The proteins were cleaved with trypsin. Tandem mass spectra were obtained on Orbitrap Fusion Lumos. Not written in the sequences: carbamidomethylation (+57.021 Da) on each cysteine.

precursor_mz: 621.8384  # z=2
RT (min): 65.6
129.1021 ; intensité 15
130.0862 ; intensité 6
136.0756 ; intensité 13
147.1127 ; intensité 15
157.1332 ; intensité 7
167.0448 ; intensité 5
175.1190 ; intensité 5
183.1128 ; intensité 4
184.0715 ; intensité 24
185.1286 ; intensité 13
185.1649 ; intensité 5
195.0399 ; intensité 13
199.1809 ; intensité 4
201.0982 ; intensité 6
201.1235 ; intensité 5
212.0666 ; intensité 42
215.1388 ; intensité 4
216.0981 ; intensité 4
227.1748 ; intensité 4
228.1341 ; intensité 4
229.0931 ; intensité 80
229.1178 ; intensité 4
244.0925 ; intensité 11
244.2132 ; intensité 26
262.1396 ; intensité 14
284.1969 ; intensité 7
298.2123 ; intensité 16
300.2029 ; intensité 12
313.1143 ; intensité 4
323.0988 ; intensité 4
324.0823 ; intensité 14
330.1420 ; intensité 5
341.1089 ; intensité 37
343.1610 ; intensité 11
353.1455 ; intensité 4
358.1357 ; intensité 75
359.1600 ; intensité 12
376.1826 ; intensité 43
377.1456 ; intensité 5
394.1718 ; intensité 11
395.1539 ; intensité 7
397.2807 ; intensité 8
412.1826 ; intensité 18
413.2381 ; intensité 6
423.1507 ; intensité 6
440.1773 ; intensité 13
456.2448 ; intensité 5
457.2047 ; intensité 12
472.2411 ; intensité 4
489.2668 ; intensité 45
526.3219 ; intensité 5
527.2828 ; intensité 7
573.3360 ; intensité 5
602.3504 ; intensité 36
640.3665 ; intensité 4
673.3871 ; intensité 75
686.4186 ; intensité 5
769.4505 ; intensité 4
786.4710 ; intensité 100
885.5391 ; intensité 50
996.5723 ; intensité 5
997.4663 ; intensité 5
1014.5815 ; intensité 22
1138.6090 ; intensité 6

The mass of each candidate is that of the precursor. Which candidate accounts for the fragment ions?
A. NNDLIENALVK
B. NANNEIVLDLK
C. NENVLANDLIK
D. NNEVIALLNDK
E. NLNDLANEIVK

NNEVIALLNDK, choice D. Match counts for b and y ions: 6 for A, 1 for B, 8 for C, 12 for D and 6 for E.

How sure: 0.99
Labelled peaks:
| m/z | ion |
|---|---|
| 129.1021 | y1-H2O |
| 130.0862 | y1-NH3 |
| 147.1127 | y1 |
| 157.1332 | internal IA-CO |
| 185.1286 | internal IA |
| 199.1809 | internal LL-CO |
| 201.0982 | a2 |
| 201.1235 | internal EV-CO |
| 212.0666 | b2-NH3 |
| 216.0981 | internal NE-CO |
| 227.1748 | internal LL |
| 228.1341 | internal LN |
| 229.0931 | b2 |
| 229.1178 | internal EV |
| 244.0925 | internal NE |
| 262.1396 | y2 |
| 284.1969 | internal VIA |
| 298.2123 | internal IAL |
| 330.1420 | a3 |
| 341.1089 | b3-NH3 |
| 343.1610 | internal NEV |
| 358.1357 | b3 |
| 359.1600 | y3-NH3 |
| 376.1826 | y3 |
| 397.2807 | internal VIAL |
| 413.2381 | internal EVIA |
| 440.1773 | b4-NH3 |
| 456.2448 | internal NEVI |
| 457.2047 | b4 |
| 472.2411 | y4-NH3 |
| 489.2668 | y4 |
| 602.3504 | y5 |
| 673.3871 | y6 |
| 769.4505 | y7-NH3 |
| 786.4710 | y7 |
| 885.5391 | y8 |
| 996.5723 | y9-H2O |
| 1014.5815 | y9 |